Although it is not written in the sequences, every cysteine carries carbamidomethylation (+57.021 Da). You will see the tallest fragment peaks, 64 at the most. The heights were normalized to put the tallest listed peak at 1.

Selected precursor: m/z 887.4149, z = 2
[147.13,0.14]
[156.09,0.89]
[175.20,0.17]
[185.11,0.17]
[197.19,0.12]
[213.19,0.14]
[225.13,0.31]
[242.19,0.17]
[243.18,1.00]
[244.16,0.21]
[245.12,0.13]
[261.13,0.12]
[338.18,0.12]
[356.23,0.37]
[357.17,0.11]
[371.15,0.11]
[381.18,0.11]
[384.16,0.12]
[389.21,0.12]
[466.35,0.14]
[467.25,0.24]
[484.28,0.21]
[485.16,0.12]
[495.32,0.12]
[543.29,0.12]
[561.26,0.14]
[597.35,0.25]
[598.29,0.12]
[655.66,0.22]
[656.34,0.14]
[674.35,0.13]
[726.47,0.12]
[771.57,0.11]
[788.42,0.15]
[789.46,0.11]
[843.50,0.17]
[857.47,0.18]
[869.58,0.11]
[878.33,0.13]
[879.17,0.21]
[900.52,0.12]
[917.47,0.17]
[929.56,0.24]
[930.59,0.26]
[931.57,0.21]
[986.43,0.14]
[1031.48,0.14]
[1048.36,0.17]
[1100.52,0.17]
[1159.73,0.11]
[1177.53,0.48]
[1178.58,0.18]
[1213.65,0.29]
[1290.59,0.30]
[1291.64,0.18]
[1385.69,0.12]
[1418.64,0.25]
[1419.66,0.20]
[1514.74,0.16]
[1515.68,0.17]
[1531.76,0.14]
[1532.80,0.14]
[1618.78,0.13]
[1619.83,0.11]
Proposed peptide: KMEGDLNEMEIQLSH
P(correct): 0.99
Modifications: none | Mass error: +4.5 ppm | Share of listed intensity explained: 72% | Bond coverage: 12 of 14 | Termini: one end was not made by the enzyme | Order not fixed by the main ion series: K1-M2, G4-D5
Annotation:
  156.09 y1
  243.18 y2
  356.23 y3
  484.28 y4
  597.35 y5
  726.47 y6
  857.47 y7
  986.43 y8
  1100.52 y9
  1213.65 y10
  1385.69 y12
  1514.74 y13
  389.21 b3
  561.26 b5
  674.35 b6
  788.42 b7
  917.47 b8
  1048.36 b9
  1177.53 b10
  1290.59 b11
  1418.64 b12
  1531.76 b13
  1618.78 b14
  225.13 y2-18
  338.18 y3-18
  466.35 y4-18
  467.25 y4-17
  242.19 b2-18
  371.15 b3-18
  543.29 b5-18
  656.34 b6-18
  1031.48 b9-17
  878.33 precursor-18^2+
  357.17 y3 iso1
  598.29 y5 iso1
  1178.58 b10 iso1
  1291.64 b11 iso1
  1419.66 b12 iso1
  1515.68 y13 iso1
  1532.80 b13 iso1
  1619.83 b14 iso1

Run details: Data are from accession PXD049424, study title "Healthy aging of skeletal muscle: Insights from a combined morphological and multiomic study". The sample was prepared from Homo sapiens. Sample details: material: skeletal muscle biopsy; clinical group: healthy (no neuromuscular disorder); extract: whole tissue protein lysate, tryptic digest. Protein cleavage by trypsin. Instrument = Orbitrap Fusion Lumos; fragmentation = HCD. Fragment masses are of low resolution, good to about 0.5 m/z.